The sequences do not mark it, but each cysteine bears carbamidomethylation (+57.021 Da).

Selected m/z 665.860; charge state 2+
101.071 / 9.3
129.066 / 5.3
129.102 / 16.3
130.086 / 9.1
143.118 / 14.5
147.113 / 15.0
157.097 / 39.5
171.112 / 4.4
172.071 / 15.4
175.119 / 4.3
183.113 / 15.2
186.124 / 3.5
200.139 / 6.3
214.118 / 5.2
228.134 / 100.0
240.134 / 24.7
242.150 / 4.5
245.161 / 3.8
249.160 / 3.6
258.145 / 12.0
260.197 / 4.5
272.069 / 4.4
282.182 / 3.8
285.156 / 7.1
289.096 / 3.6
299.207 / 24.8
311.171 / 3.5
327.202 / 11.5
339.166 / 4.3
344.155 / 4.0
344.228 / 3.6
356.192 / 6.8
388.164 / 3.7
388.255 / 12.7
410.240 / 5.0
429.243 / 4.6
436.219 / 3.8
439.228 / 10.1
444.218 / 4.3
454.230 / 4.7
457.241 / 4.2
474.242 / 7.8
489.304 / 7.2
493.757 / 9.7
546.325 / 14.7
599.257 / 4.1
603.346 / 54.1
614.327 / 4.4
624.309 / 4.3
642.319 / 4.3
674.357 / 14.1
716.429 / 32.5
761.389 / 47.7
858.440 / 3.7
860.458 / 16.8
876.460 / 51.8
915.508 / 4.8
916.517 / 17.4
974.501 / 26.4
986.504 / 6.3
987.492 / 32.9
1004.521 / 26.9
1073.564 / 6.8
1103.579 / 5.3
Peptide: VGAVQCLGGTGALK
Posterior probability: 0.99
PTMs: only the fixed ones; Elemental formula: C56H99N17O18S; Calculated mass: 1329.7075 Da; Bonds covered: 11 of 13; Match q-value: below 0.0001; From protein: Aspartate aminotransferase (got1, A0A8C4GSH3); Order not fixed by the main ion series: V1-G2, G11-A12
Ion assignments: imm. Q 101.071 | int(GA) 129.066 | a2 129.102 | y1-17 130.086 | int(AV-28) 143.118 | y1 147.113 | b2 157.097 | int(AV) 171.112 | a3 200.139 | b3 228.134 | int(GAL) 242.150 | y2 260.197 | int(QC) 289.096 | a4 299.207 | b4 327.202 | int(GAVQ) 356.192 | int(VQC) 388.164 | y4 388.255 | y5 489.304 | y10-18^2 493.757 | y6 546.325 | y7 603.346 | y8 716.429 | y9 876.460 | y10-18 986.504 | y10-17 987.492 | y10 1004.521 | y11 1103.579

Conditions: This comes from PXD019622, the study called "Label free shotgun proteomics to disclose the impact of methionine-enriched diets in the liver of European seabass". The sample comes from Dicentrarchus labrax. Sample conditions: material: liver; time: 85 days of feeding. Protease: trypsin. Spectra were acquired on Q Exactive.